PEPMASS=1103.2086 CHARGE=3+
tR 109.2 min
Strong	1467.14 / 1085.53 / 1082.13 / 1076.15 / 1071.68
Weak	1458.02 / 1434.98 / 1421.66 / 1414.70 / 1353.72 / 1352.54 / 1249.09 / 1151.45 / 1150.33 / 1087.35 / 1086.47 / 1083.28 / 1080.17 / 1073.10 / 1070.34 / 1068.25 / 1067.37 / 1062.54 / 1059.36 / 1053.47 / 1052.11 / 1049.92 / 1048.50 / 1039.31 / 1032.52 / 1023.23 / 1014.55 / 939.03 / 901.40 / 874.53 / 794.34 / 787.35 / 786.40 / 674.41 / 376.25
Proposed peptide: [TMT6plex]-VDTVNNM[Oxidation]ADELINSGHSDAATIAEW[Dioxidation]K[TMT6plex]
Estimated confidence: 0.35
Next best: none close
Marked peaks: 376.25 -> y1; 794.34 -> y4; 874.53 -> y14^2+; 1052.11 -> y17^2+; 1062.54 -> y7-17 or a8; 1249.09 -> b22-17^2+ or b22-18^2+; 1352.54 -> y10; 1353.72 -> y10 iso1; 1467.14 -> b25^2+

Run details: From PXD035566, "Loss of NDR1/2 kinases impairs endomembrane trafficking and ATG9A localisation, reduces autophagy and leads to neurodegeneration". The sample was sourced from Mus musculus. Recorded for this sample: strain: C57BL/6J background; material: hippocampus; time: postnatal day 20; extract: total proteome (phospho-enrichment flow-through), high-pH reversed-phase fraction; tmt mix: 5 control and 5 Ndr1/2 double knockout hippocampi; fraction: high-pH fraction 4. Digested with trypsin. Fragmentation: CID; instrument: Orbitrap Eclipse. The fragment scans are low resolution (about ±0.5 m/z).